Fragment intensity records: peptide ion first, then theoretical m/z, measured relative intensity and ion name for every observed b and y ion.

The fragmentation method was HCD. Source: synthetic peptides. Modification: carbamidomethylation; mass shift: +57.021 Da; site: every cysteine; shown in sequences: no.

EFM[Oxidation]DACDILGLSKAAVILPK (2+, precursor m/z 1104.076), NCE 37
(147.1128 19%) [y1]
(244.1656 100%) [y2]
(277.1183 4%) [b2]
(357.2496 17%) [y3]
(424.1537 8%) [b3]
(470.3337 8%) [y4]
(539.1806 5%) [b4]
(610.2177 7%) [b5]
(640.4392 3%) [y6]
(711.4763 5%) [y7]
(885.2753 5%) [b7]
(998.3594 6%) [b8]
(1096.7089 9%) [y11]
(1209.7930 4%) [y12]
(1281.5490 3%) [b11]

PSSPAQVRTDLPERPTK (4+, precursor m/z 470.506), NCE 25
(147.1128 20%) [y1]
(185.0921 26%) [b2]
(272.1241 8%) [b3]
(364.2085 20%) [y6++]
(420.7505 33%) [y7++]
(440.2140 6%) [b5]
(504.2827 7%) [y13+++]
(512.2706 18%) [b14+++]
(520.2620 33%) [b10++]
(536.6337 100%) [y14+++]
(565.6443 47%) [y15+++]
(576.8040 10%) [b11++]
(578.3041 18%) [b16+++]
(594.6550 37%) [y16+++]
(727.4097 11%) [y6]
(755.9205 9%) [y13++]
(804.4468 17%) [y14++]

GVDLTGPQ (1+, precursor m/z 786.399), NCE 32
(147.0764 11%) [y1]
(157.0972 5%) [b2]
(244.1292 100%) [y2]
(272.1241 25%) [b3]
(301.1506 46%) [y3]
(385.2082 3%) [b4]
(402.1983 16%) [y4]
(486.2558 6%) [b5]
(515.2824 3%) [y5]
(543.2773 2%) [b6]
(630.3093 1%) [y6]
(640.3301 1%) [b7]

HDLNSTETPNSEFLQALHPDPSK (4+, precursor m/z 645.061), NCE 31
(147.1128 15%) [y1]
(234.1448 7%) [y2]
(253.0931 16%) [b2]
(331.1976 100%) [y3]
(366.1772 7%) [b3]
(432.7323 4%) [y8++]
(449.6987 8%) [b8++]
(480.2201 25%) [b4]
(543.2773 56%) [y5]
(553.3036 6%) [y10++]
(560.6178 43%) [y15+++]
(567.2521 23%) [b5]
(594.3004 16%) [y16+++]
(668.2998 13%) [b6]
(680.3362 29%) [y6]
(734.8752 17%) [y13++]
(791.8966 27%) [y14++]
(793.4203 16%) [y7]
(797.3424 54%) [b7]
(840.4230 80%) [y15++]
(864.4574 28%) [y8]
(890.9468 6%) [y16++]
(898.3901 25%) [b8]
(992.5160 17%) [y9]
(1105.6000 16%) [y10]
(1252.6685 17%) [y11]
(1381.7111 4%) [y12]

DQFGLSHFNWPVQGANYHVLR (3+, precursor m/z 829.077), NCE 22
(175.1190 11%) [y1]
(244.0928 37%) [b2]
(262.6688 1%) [y4++]
(288.2030 11%) [y2]
(344.2005 3%) [y5++]
(387.2714 11%) [y3]
(391.1612 7%) [b3]
(401.2219 6%) [y6++]
(436.7405 5%) [y7++]
(448.1827 6%) [b4]
(465.2512 17%) [y8++]
(523.7382 3%) [b9++]
(524.3303 12%) [y4]
(529.2805 34%) [y9++]
(561.2667 6%) [b5]
(616.7778 22%) [b10++]
(627.3411 100%) [y11++]
(648.2988 4%) [b6]
(665.3042 32%) [b11++]
(687.3937 8%) [y5]
(714.8384 21%) [b12++]
(720.3807 17%) [y12++]
(777.4022 5%) [y13++]
(778.8677 16%) [b13++]
(801.4366 19%) [y6]
(807.3784 10%) [b14++]
(842.8970 6%) [b15++]
(850.9364 6%) [y14++]
(872.4737 9%) [y7]
(919.4659 11%) [y15++]
(929.4952 55%) [y8]
(962.9819 15%) [y16++]
(981.4501 4%) [b17++]
(1019.5239 3%) [y17++]
(1046.4690 19%) [b9]
(1048.0347 18%) [y18++]
(1049.9796 4%) [b18++]
(1057.5537 52%) [y9]
(1099.5138 3%) [b19++]
(1121.5688 18%) [y19++]
(1156.0558 5%) [b20++]
(1232.5483 49%) [b10]
(1253.6749 18%) [y11]
(1428.6696 11%) [b12]
(1556.7281 2%) [b13]

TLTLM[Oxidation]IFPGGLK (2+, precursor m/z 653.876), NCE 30
(147.1128 18%) [y1]
(215.1390 68%) [b2]
(260.1969 5%) [y2]
(316.1867 30%) [b3]
(317.2183 4%) [y3]
(374.2398 8%) [y4]
(429.2708 5%) [b4]
(439.7439 22%) [y8++]
(471.2926 100%) [y5]
(496.2859 16%) [y9++]
(546.8098 11%) [y10++]
(576.3062 7%) [b5]
(603.3517 2%) [y11++]
(618.3610 53%) [y6]
(689.3902 6%) [b6]
(731.4450 56%) [y7]
(878.4804 80%) [y8]
(991.5645 31%) [y9]
(1092.6122 47%) [y10]

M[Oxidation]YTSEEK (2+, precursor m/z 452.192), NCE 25
(147.1128 18%) [y1]
(276.1554 35%) [y2]
(311.1060 39%) [b2]
(405.1980 9%) [y3]
(412.1537 6%) [b3]
(492.2300 36%) [y4]
(593.2777 100%) [y5]
(756.3410 28%) [y6]

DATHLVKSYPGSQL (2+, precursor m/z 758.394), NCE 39
(132.1019 8%) [y1]
(187.0713 13%) [b2]
(260.1605 9%) [y2]
(288.1190 4%) [b3]
(347.1925 4%) [y3]
(404.2140 2%) [y4]
(425.1779 94%) [b4]
(501.2667 51%) [y5]
(508.2640 1%) [b9++]
(538.2620 100%) [b5]
(637.3304 54%) [b6]
(664.3301 5%) [y6]
(765.4254 3%) [b7]
(852.4574 5%) [b8]
(879.4570 3%) [y8]
(978.5255 2%) [y9]
(1015.5208 5%) [b9]

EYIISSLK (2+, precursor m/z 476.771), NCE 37
(147.1128 41%) [y1]
(260.1969 35%) [y2]
(274.1761 1%) [y5++]
(293.1132 15%) [b2]
(330.7182 1%) [y6++]
(347.2289 32%) [y3]
(406.1973 1%) [b3]
(434.2609 100%) [y4]
(547.3450 65%) [y5]
(660.4291 23%) [y6]
(823.4924 1%) [y7]

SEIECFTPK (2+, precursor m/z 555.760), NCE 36
(147.1128 21%) [y1]
(217.0819 93%) [b2]
(244.1656 100%) [y2]
(330.1660 6%) [b3]
(345.2133 28%) [y3]
(459.2086 4%) [b4]
(492.2816 10%) [y4]
(652.3123 40%) [y5]
(781.3549 55%) [y6]
(894.4390 39%) [y7]
(1023.4816 1%) [y8]

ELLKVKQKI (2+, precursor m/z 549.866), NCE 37
(132.1019 10%) [y1]
(243.1339 100%) [b2]
(260.1969 53%) [y2]
(356.2180 24%) [b3]
(372.2605 18%) [y6++]
(388.2554 15%) [y3]
(428.8026 20%) [y7++]
(484.3130 81%) [b4]
(484.3186 81%) [b8++]
(516.3504 41%) [y4]
(583.3813 25%) [b5]
(615.4188 47%) [y5]
(743.5138 67%) [y6]
(839.5349 18%) [b7]
(856.5978 37%) [y7]